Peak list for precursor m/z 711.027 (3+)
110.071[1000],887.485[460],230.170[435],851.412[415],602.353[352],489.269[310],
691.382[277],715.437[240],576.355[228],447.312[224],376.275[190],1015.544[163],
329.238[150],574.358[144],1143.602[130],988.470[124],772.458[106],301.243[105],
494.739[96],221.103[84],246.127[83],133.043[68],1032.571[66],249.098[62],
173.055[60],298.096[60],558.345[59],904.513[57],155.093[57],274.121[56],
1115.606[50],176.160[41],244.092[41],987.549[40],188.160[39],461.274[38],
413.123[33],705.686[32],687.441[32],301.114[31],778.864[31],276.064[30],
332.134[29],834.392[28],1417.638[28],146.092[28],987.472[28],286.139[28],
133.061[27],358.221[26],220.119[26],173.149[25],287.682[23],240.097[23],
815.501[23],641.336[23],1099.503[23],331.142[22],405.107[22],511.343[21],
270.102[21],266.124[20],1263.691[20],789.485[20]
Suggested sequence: (tmt)-VC(cam)ILGDQQHC(cam)DEAK(tmt)
Conf.: 99%
Modified residues: a TMT 6/10/11-plex tag on the N-terminus, carbamidomethylation on C2, carbamidomethylation on C10 and a TMT 6/10/11-plex tag on K14; Formula: C83[13C]8H149N23[15N]2O29S2; Species: Drosophila melanogaster
Fragment annotation:
376.275: y1
447.312: y2
576.355: y3
691.382: y4
851.412: y5
988.470: y6
494.739: y6^2
329.238: b1
489.269: b2
602.353: b3
715.437: b4
772.458: b5
887.485: b6
1015.544: b7
1143.602: b8
558.345: y3-H2O
834.392: y5-NH3
1099.503: y7-NH3
301.243: a1
461.274: a2
574.358: a3
687.441: a4
987.549: a7
1115.606: a8
173.055: int GD
244.092: int DQ
246.127: int C(cam)I-CO
266.124: int QH
270.102: int HC(cam)-CO
274.121: int C(cam)I
276.064: int C(cam)D
286.139: int LGD
298.096: int HC(cam)
301.114: int GDQ
405.107: int C(cam)DE
413.123: int HC(cam)D
110.071: imm. H
133.043: imm. C(cam)
230.170: intact tag

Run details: The specimen is from Drosophila melanogaster. Conditions of this sample: material: embryos; time: 18-24 h after egg laying; extract: anti-HA immunoprecipitation; mixed conditions: BRWD3-HA IP and Oregon-R control IP, 3 replicates each. Proteolysis: trypsin. Tandem mass spectra were obtained on Orbitrap Fusion by means of HCD fragmentation.